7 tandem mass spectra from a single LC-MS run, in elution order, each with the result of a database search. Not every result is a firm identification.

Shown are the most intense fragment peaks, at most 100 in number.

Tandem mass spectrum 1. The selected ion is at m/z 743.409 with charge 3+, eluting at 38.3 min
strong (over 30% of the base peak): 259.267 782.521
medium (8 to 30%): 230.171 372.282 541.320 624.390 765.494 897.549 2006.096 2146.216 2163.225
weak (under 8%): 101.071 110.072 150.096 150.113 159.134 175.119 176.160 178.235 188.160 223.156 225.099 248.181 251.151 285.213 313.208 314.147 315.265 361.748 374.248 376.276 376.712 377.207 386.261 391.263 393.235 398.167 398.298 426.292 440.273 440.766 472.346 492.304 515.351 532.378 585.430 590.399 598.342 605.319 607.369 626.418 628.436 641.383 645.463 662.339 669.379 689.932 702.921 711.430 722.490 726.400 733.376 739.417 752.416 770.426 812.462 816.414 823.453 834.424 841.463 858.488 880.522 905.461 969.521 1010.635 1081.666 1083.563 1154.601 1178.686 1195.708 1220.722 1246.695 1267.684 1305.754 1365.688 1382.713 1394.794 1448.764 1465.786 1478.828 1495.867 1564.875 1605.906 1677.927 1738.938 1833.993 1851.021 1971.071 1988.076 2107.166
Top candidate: [TMT6plex]-M[Oxidation]IDGATAQNALN[Deamidated]HIK[TMT6plex]R (99%)
Mods: a TMT 6/10/11-plex tag on the N-terminus, oxidation on M1, deamidation on N12 and a TMT 6/10/11-plex tag on K15
Explained intensity: 52%
Ion assignments: 175.12 [y1 +R] | 532.38 [y2 +K[TMT6plex]] | 645.46 [y3 +I] | 782.52 [y4 +H] | 897.55 [y5 +N[Deamidated]] | 1010.64 [y6 +L] | 1081.67 [y7 +A] | 1195.71 [y8 +N] | 1495.87 [y11 +TAQ] | 812.46 [y13 2+ +GA] | 1738.94 [y14 +D] | 377.21 [b1 +[TMT6plex]-M[Oxidation]] | 605.32 [b3 +ID] | 662.34 [b4 +G] | 733.38 [b5 +A] | 834.42 [b6 +T] | 905.46 [b7 +A] | 515.35 [y2-NH3] | 628.44 [y3-NH3] | 765.49 [y4-NH3] | 880.52 [y5-NH3] | 440.77 [y5-NH3 2+] | 1178.69 [y8-NH3] | 1478.83 [y11-NH3] | 1605.91 [y13-H2O] | 426.29 [b2-CH4SO] | 541.32 [b3-CH4SO] | 598.34 [b4-CH4SO] | 669.38 [b5-CH4SO] | 770.43 [b6-CH4SO] | 816.41 [b6-H2O] | 841.46 [b7-CH4SO] | 969.52 [b8-CH4SO] | 1083.56 [b9-CH4SO] | 1154.60 [b10-CH4SO] | 1267.68 [b11-CH4SO] | 1382.71 [b12-CH4SO] | 314.15 [AQN internal] | 101.07 [immonium Q] | 110.07 [immonium H] | 230.17 [whole tag]

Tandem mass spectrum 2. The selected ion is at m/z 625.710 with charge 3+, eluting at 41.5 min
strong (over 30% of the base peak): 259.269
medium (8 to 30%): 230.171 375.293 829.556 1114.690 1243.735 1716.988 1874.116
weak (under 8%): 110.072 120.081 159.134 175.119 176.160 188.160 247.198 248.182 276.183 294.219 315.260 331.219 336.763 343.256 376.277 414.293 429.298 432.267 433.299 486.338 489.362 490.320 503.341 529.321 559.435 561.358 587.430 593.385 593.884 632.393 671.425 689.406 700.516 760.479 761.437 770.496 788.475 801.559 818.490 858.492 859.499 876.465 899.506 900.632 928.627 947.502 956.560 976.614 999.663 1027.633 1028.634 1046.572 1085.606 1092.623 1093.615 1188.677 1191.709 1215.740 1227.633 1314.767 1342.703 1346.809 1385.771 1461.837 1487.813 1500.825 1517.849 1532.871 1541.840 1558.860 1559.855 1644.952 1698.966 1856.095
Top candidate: [TMT6plex]-IAN[Deamidated]AIADK[TMT6plex]NEK[TMT6plex] (55%)
Ion assignments: 376.28 [y1 +K[TMT6plex]] | 976.61 [y4 +K[TMT6plex]NE] | 1346.81 [y8] | 1461.84 [y9 +N[Deamidated]] | 1532.87 [y10 +A] | 343.26 [b1 +[TMT6plex]-I] | 414.29 [b2 +A] | 529.32 [b3 +N[Deamidated]] | 899.51 [b7] | 315.26 [a1] | 230.17 [whole tag]

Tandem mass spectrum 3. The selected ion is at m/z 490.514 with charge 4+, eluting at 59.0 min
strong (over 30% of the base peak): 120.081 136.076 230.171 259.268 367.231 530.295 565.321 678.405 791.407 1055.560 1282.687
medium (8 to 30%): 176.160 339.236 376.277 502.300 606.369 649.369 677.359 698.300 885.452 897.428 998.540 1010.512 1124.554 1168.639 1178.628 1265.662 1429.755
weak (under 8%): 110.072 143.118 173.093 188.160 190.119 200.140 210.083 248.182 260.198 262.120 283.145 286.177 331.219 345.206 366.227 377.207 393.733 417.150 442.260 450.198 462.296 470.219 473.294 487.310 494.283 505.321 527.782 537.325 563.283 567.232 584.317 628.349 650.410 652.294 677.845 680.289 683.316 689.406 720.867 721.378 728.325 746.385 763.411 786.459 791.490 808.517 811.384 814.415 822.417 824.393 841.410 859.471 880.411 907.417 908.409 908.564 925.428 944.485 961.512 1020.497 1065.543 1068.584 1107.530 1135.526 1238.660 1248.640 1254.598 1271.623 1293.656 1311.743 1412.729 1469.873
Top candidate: [TMT6plex]-HYFNIGIAADTEK[TMT6plex] and a sodium ion in place of a proton (+21.982 Da), position not fixed by the fragments (90%)
Ion assignments: 376.28 [y1 +K[TMT6plex]] | 505.32 [y2 +E] | 606.37 [y3 +T] | 814.42 [y5 +AD[Cation:Na]] | 885.45 [y6 +A] | 998.54 [y7 +I] | 1055.56 [y8 +G] | 1168.64 [y9 +I] | 1282.69 [y10 +N] | 1429.76 [y11 +F] | 367.23 [b1 +[TMT6plex]-H] | 530.30 [b2 +Y] | 677.36 [b3 +F] | 791.41 [b4 +N] | 961.51 [b6 +IG] | 487.31 [y2-H2O] | 1265.66 [y10-NH3] | 1412.73 [y11-NH3] | 944.49 [b6-NH3] | 339.24 [a1] | 502.30 [a2] | 649.37 [a3] | 763.41 [a4] | 262.12 [FN internal] | 110.07 [immonium H] | 120.08 [immonium F] | 136.08 [immonium Y] | 230.17 [whole tag]

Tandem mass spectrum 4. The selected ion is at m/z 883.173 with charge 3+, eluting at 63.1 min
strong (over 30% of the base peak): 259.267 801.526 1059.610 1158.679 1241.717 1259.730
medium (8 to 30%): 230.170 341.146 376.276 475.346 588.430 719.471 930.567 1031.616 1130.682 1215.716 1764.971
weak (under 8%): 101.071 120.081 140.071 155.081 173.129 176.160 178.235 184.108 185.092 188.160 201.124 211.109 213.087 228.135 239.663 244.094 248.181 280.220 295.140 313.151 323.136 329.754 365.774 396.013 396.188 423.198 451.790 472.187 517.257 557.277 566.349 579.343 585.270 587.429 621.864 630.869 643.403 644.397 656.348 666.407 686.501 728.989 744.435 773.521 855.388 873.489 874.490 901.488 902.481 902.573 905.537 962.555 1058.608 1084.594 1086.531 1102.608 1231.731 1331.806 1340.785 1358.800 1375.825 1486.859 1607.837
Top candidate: [TMT6plex]-K[TMT6plex]VDEEVTVQTPGGEMLVK[TMT6plex] via the M+1 peak (99%)
Mods: a TMT 6/10/11-plex tag on the N-terminus, a TMT 6/10/11-plex tag on K1 and a TMT 6/10/11-plex tag on K18
Explained intensity: 70%
Ion assignments: 376.28 [y1 +K[TMT6plex]] | 475.35 [y2 +V] | 588.43 [y3 +L] | 719.47 [y4 +M] | 905.54 [y6 +GE] | 962.56 [y7 +G] | 587.43 [b1 +[TMT6plex]-K[TMT6plex]] | 686.50 [b2 +V] | 801.53 [b3 +D] | 930.57 [b4 +E] | 1059.61 [b5 +E] | 1158.68 [b6 +V] | 1259.73 [b7 +T] | 1358.80 [b8 +V] | 1486.86 [b9 +Q] | 1241.72 [b7-H2O] | 1340.79 [b8-H2O] | 902.57 [a4] | 1031.62 [a5] | 1130.68 [a6] | 1231.73 [a7] | 155.08 [PG internal] | 173.13 [VT-CO internal] | 201.12 [VT internal] | 228.14 [VQ internal] | 244.09 [GGE internal] | 313.15 [TPGG internal] | 341.15 [PGGE internal] | 472.19 [PGGEM internal] | 585.27 [PGGEML internal] | 101.07 [immonium Q] | 230.17 [whole tag]

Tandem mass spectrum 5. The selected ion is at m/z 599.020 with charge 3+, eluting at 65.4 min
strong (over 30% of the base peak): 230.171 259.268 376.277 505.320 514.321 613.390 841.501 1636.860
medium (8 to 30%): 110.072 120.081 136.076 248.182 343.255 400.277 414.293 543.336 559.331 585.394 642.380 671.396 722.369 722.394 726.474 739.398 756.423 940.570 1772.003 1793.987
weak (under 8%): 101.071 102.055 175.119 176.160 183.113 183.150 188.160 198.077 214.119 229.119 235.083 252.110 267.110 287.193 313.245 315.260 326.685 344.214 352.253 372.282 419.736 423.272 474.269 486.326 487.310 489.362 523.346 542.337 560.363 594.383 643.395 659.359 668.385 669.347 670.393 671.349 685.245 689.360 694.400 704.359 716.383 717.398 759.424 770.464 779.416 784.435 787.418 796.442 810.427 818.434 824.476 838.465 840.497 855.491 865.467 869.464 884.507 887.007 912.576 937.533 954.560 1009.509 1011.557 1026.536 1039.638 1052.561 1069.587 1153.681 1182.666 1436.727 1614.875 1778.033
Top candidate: [TMT6plex]-GINVLDVVNHEK[TMT6plex] (99%)
Mods: a TMT 6/10/11-plex tag on the N-terminus and a TMT 6/10/11-plex tag on K12
Explained intensity: 51%
Ion assignments: 376.28 [y1 +K[TMT6plex]] | 505.32 [y2 +E] | 642.38 [y3 +H] | 756.42 [y4 +N] | 855.49 [y5 +V] | 954.56 [y6 +V] | 1069.59 [y7 +D] | 1182.67 [y8 +L] | 287.19 [b1 +[TMT6plex]-G] | 400.28 [b2 +I] | 514.32 [b3 +N] | 613.39 [b4 +V] | 726.47 [b5 +L] | 841.50 [b6 +D] | 940.57 [b7 +V] | 1039.64 [b8 +V] | 1153.68 [b9 +N] | 487.31 [y2-H2O] | 739.40 [y4-NH3] | 838.47 [y5-NH3] | 419.74 [y5-NH3 2+] | 937.53 [y6-NH3] | 1052.56 [y7-NH3] | 824.48 [b6-NH3] | 372.28 [a2] | 486.33 [a3] | 585.39 [a4] | 912.58 [a7] | 214.12 [NV internal] | 229.12 [LD internal] | 252.11 [NH internal] | 267.11 [HE internal] | 102.06 [immonium E] | 110.07 [immonium H] | 230.17 [whole tag]

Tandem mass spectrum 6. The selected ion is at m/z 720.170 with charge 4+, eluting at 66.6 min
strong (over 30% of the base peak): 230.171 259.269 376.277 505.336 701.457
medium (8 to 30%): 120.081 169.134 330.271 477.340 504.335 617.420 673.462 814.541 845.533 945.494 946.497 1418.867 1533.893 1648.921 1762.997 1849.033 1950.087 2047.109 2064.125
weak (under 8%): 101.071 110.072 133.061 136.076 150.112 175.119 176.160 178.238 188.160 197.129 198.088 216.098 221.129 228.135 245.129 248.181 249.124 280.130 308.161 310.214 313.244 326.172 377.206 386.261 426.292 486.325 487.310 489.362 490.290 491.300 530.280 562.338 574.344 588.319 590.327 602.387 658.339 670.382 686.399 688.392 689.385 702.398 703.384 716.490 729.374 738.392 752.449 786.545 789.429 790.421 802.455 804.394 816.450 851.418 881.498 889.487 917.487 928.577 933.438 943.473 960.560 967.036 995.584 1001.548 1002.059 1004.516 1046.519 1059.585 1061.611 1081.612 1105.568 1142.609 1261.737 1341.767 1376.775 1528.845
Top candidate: K[TMT6plex]FPVLNTSIDDK[TMT6plex]TDEVIQK[TMT6plex] (95%)
Mods: a TMT 6/10/11-plex tag on K1, a TMT 6/10/11-plex tag on K12 and a TMT 6/10/11-plex tag on K19
Explained intensity: 63%
Ion assignments: 376.28 [y1 +K[TMT6plex]] | 504.34 [y2 +Q] | 617.42 [y3 +I] | 716.49 [y4 +V] | 845.53 [y5 +E] | 960.56 [y6 +D] | 1061.61 [y7 +T] | 1418.87 [y8 +K[TMT6plex]] | 1533.89 [y9 +D] | 1648.92 [y10 +D] | 881.50 [y11 2+ +I] | 1849.03 [y12 +S] | 1950.09 [y13 +T] | 2064.13 [y14 +N] | 505.34 [b2 +K[TMT6plex]F] | 602.39 [b3 +P] | 701.46 [b4 +V] | 814.54 [b5 +L] | 928.58 [b6 +N] | 486.33 [y2-H2O] | 487.31 [y2-NH3] | 816.45 [y10-NH3 2+] | 967.04 [y13-NH3 2+] | 2047.11 [y14-NH3] | 330.27 [a1] | 477.34 [a2] | 673.46 [a4] | 786.55 [a5] | 169.13 [PV-CO internal] | 197.13 [PV internal] | 198.09 [NT-H2O internal] | 216.10 [NT internal] | 228.14 [LN internal] | 245.13 [FP internal] | 310.21 [PVL internal] | 574.34 [DK[TMT6plex]T internal] | 588.32 [DDK[TMT6plex] internal] | 703.38 [K[TMT6plex]TDE internal] | 101.07 [immonium Q] | 120.08 [immonium F] | 230.17 [whole tag]

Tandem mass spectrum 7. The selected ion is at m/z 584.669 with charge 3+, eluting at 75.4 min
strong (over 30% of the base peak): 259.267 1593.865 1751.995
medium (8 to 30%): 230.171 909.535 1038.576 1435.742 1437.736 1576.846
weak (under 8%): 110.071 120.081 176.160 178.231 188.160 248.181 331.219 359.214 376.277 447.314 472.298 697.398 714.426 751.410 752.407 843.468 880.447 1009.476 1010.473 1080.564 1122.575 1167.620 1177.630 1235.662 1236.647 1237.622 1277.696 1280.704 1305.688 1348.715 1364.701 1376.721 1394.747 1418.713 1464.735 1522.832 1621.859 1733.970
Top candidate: no reliable match

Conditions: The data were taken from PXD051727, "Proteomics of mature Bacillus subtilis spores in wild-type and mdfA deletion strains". Species of origin: Bacillus subtilis PY79. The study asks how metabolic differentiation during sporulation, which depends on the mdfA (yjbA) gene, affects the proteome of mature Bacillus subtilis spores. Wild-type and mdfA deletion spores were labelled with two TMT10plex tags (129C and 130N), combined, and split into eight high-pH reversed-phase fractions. Experimental condition: strain: PY79; material: mature spores; extract: high pH reversed-phase peptide fraction; fraction: 4. Digestion was done with trypsin. The instrument was Orbitrap Fusion.